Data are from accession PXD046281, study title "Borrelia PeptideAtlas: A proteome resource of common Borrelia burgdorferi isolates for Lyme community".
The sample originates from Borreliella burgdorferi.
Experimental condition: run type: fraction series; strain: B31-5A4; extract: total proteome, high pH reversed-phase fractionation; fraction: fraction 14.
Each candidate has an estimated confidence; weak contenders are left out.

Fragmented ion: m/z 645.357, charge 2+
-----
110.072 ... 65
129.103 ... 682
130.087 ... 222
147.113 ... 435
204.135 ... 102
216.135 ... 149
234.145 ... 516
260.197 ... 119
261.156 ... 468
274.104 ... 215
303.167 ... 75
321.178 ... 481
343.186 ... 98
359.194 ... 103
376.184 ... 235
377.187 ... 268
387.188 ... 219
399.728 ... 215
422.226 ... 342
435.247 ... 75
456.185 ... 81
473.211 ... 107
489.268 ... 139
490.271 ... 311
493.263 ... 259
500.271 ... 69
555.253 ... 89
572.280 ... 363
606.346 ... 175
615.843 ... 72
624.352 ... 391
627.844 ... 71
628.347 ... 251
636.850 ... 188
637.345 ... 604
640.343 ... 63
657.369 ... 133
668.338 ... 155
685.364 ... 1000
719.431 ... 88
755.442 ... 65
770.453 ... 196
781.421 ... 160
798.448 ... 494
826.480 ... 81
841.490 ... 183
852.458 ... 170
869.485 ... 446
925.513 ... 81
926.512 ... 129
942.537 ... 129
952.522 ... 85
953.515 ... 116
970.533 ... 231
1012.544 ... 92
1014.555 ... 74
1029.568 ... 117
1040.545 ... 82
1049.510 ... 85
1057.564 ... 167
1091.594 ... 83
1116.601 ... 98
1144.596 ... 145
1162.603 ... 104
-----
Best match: [Acetyl]-RSGEVILATSSK - 0.99
Modifications: acetylation on the N-terminus
Intensity explained: 29%
Order not fixed by the main ion series: S2-V5
Assignments:
| m/z | ion |
|---|---|
| 147.113 | y1 |
| 234.145 | y2 |
| 321.178 | y3 |
| 422.226 | y4 |
| 493.263 | y5 |
| 606.346 | y6 |
| 719.431 | y7 |
| 1091.594 | y11 |
| 129.103 | y1-H2O |
| 130.087 | y1-NH3 |
| 216.135 | y2-H2O |
| 303.167 | y3-H2O |
| 636.850 | p-NH3++ |
| 274.104 | internal-SGE |